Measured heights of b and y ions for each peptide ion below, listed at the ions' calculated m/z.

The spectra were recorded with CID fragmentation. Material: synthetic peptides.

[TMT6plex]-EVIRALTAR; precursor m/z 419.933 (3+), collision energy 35
• 175.119 32 "y1"
• 230.648 9 "y4^2"
• 246.156 7 "y2"
• 344.217 4 "y6^2"
• 347.204 33 "y3"
• 359.213 24 "b1"
• 364.237 71 "b4^2"
• 399.755 17 "b5^2"
• 400.759 33 "y7^2"
• 450.293 49 "y8^2"
• 456.297 14 "b6^2"
• 458.281 53 "b2"
• 460.288 28 "y4"
• 506.821 56 "b7^2"
• 531.325 69 "y5"
• 542.340 100 "b8^2"
• 571.365 25 "b3"
• 1012.635 1 "b7"

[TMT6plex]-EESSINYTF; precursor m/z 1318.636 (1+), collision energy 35
• 488.255 14 "b2"
• 575.287 13 "b3"
• 662.319 31 "b4"
• 775.404 40 "b5"
• 889.446 78 "b6"
• 1052.510 100 "b7"
• 1153.557 64 "b8"

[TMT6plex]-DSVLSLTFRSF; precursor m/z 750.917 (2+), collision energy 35
• 253.118 3 "y2"
• 345.197 35 "b1"
• 409.219 3 "y3"
• 432.229 22 "b2"
• 531.298 30 "b3"
• 556.288 10 "y4"
• 624.861 100 "b9^2"
• 644.382 44 "b4"
• 657.336 15 "y5"
• 668.377 46 "b10^2"
• 731.414 32 "b5"
• 770.420 11 "y6"
• 844.498 25 "b6"
• 857.452 32 "y7"
• 945.545 23 "b7"
• 970.536 43 "y8"
• 1069.604 16 "y9"
• 1092.614 6 "b8"
• 1156.636 47 "y10"

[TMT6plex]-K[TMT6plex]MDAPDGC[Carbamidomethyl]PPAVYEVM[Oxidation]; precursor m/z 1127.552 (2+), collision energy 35
• 557.228 5 "y4"
• 587.428 7 "b1"
• 667.336 7 "b8^2"
• 715.862 10 "b9^2"
• 718.469 5 "b2"
• 764.389 2 "b10^2"
• 799.907 24 "b11^2"
• 824.386 2 "y7"
• 833.496 95 "b3"
• 849.441 71 "b12^2"
• 904.533 21 "b4"
• 921.439 55 "y8"
• 930.973 19 "b13^2"
• 995.494 100 "b14^2"
• 1001.585 2 "b5"
• 1045.029 67 "b15^2"
• 1081.469 2 "y9"
• 1116.612 29 "b6"
• 1138.491 2 "y10"
• 1173.634 7 "b7"
• 1333.664 50 "b8"
• 1350.570 7 "y12"
• 1421.608 21 "y13"
• 1430.717 2 "b9"
• 1598.807 10 "b11"
• 1697.875 19 "b12"
• 1860.939 5 "b13"
• 1989.981 2 "b14"

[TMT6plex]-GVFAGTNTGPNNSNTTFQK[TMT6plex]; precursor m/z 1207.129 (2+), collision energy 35
• 376.276 26 "y1"
• 386.260 28 "b2"
• 504.334 33 "y2"
• 533.328 60 "b3"
• 604.366 60 "b4"
• 651.403 40 "y3"
• 661.387 35 "b5"
• 690.359 4 "y10^2"
• 718.870 14 "y11^2"
• 752.450 45 "y4"
• 762.435 37 "b6"
• 769.394 4 "y12^2"
• 826.416 8 "y13^2"
• 853.498 37 "y5"
• 876.478 87 "b7"
• 905.450 4 "y15^2"
• 940.969 3 "y16^2"
• 967.541 36 "y6"
• 977.525 69 "b8"
• 1014.503 4 "y17^2"
• 1034.547 60 "b9"
• 1054.573 48 "y7"
• 1064.037 3 "y18^2"
• 1131.600 7 "b10"
• 1168.616 54 "y8"
• 1245.642 25 "b11"
• 1282.659 8 "y9"
• 1359.685 27 "b12"
• 1379.712 64 "y10"
• 1436.733 100 "y11"
• 1446.718 13 "b13"
• 1537.781 48 "y12"
• 1560.760 17 "b14"
• 1651.824 31 "y13"
• 1661.808 12 "b15"
• 1752.871 13 "y14"
• 1762.856 12 "b16"
• 1809.893 42 "y15"
• 1880.930 22 "y16"
• 1909.924 16 "b17"

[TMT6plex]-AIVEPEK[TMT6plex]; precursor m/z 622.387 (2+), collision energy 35
• 301.207 28 "b1"
• 376.276 28 "y1"
• 414.291 36 "b2"
• 505.318 4 "y2"
• 513.360 40 "b3"
• 602.371 100 "y3"
• 642.402 82 "b4"
• 731.414 30 "y4"
• 830.482 39 "y5"
• 868.498 11 "b6"
• 943.566 29 "y6"

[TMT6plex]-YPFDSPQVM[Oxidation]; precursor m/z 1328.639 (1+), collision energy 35
• 393.234 6 "b1"
• 490.286 6 "b2"
• 577.265 1 "y5"
• 637.355 4 "b3"
• 752.382 100 "b4"
• 839.360 28 "y7"
• 936.413 17 "y8"
• 1064.525 6 "b7"
• 1163.593 12 "b8"

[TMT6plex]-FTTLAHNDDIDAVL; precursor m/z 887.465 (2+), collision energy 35
• 507.782 2 "b7^2"
• 565.296 3 "b8^2"
• 579.334 1 "b3"
• 622.809 16 "b9^2"
• 679.351 15 "b10^2"
• 692.418 4 "b4"
• 736.865 52 "b11^2"
• 763.455 12 "b5"
• 772.383 100 "b12^2"
• 821.917 38 "b13^2"
• 900.514 4 "b6"
• 1011.474 2 "y9"
• 1014.557 1 "b7"
• 1082.511 1 "y10"
• 1129.584 1 "b8"
• 1244.611 2 "b9"

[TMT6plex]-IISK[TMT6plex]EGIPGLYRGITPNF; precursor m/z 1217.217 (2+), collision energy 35
• 343.254 2 "b1"
• 377.182 2 "y3"
• 456.338 6 "b2"
• 478.230 2 "y4"
• 543.370 4 "b3"
• 677.429 2 "b9^2"
• 733.971 4 "b10^2"
• 804.436 5 "y7"
• 815.503 4 "b11^2"
• 893.553 17 "b12^2"
• 900.628 17 "b4"
• 922.064 10 "b13^2"
• 946.036 5 "y15^2"
• 967.500 11 "y8"
• 978.606 15 "b14^2"
• 989.552 13 "y16^2"
• 1029.130 27 "b15^2"
• 1029.671 67 "b5"
• 1046.094 15 "y17^2"
• 1077.656 4 "b16^2"
• 1080.584 3 "y9"
• 1086.692 62 "b6"
• 1134.678 54 "b17^2"
• 1137.605 9 "y10"
• 1199.776 64 "b7"
• 1234.658 100 "y11"
• 1296.829 1 "b8"
• 1347.742 7 "y12"
• 1353.851 3 "b9"
• 1404.763 45 "y13"
• 1466.935 8 "b10"
• 1533.806 14 "y14"
• 1629.998 5 "b11"
• 1786.099 1 "b12"
• 1891.064 4 "y15"
• 1956.205 3 "b14"
• 1978.096 11 "y16"